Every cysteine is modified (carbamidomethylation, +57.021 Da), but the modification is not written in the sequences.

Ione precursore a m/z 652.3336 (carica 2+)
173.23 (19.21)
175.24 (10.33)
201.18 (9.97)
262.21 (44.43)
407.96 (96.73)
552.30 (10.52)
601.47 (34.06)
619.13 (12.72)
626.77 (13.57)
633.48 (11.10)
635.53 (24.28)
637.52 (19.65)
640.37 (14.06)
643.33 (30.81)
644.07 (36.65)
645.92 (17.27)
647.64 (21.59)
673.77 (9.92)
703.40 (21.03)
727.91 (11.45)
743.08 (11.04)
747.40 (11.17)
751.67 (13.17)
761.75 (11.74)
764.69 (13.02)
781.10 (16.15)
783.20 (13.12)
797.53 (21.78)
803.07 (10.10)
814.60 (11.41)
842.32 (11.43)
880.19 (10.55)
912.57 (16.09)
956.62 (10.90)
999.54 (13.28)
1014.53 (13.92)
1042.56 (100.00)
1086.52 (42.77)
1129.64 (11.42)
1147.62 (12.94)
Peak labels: 175.24 y1 | 262.21 y2 | 601.47 y5 | 814.60 y7 | 407.96 y7^2 | 552.30 y10^2 | 201.18 b2 | 703.40 b7 | 1042.56 b10 | 1129.64 b11 | 797.53 y7-NH3 | 912.57 y8-NH3 | 999.54 y9-NH3 | 1086.52 y10-NH3 | 173.23 a2 | 1014.53 a10 | 643.33 precursor-H2O^2
Sequences that fit:
1) SISSDGRPLESR [high, 90%]
Modified residues: none | Elemental formula: C52H90N18O21 | Calculated monoisotopic mass: 1302.6528 Da | Precursor error: -0.1 ppm

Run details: Sample species: Pogona vitticeps. The proteins underwent trypsin digestion. Recorded on Orbitrap Fusion Lumos. Fragment masses are of low resolution, good to about 0.5 m/z.